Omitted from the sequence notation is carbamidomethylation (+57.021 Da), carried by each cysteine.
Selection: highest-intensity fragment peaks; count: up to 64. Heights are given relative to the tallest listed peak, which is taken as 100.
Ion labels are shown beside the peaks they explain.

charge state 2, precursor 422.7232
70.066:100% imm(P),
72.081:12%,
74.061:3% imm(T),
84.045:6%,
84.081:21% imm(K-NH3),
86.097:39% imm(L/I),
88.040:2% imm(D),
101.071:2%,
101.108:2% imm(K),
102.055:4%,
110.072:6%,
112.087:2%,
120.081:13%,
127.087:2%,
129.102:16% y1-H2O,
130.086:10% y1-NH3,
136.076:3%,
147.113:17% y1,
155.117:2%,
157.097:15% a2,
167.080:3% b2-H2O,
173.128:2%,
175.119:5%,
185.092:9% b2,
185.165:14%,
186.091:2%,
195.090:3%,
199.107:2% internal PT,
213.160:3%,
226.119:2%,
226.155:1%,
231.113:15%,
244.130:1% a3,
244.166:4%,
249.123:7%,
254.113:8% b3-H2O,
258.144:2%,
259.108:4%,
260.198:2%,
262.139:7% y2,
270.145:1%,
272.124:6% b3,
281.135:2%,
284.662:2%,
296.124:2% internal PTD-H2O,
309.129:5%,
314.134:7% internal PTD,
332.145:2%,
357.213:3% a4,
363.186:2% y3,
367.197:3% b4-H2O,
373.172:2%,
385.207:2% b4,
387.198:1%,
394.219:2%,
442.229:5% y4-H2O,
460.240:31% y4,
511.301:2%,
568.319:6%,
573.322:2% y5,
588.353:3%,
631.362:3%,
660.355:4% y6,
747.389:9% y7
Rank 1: PSSIPTDK
Match probability: 99%
PTMs: none
Calculated mass: 843.4338 Da
Error: -2.3 ppm
Intensity explained: 69%
Bond coverage: 7 of 7
Stretches of unproven order: none

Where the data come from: The sample analysed here came from Homo sapiens. Sample conditions: material: cell line; strain: JHOS2. Proteins were proteolysed with trypsin. The fragmentation method was HCD.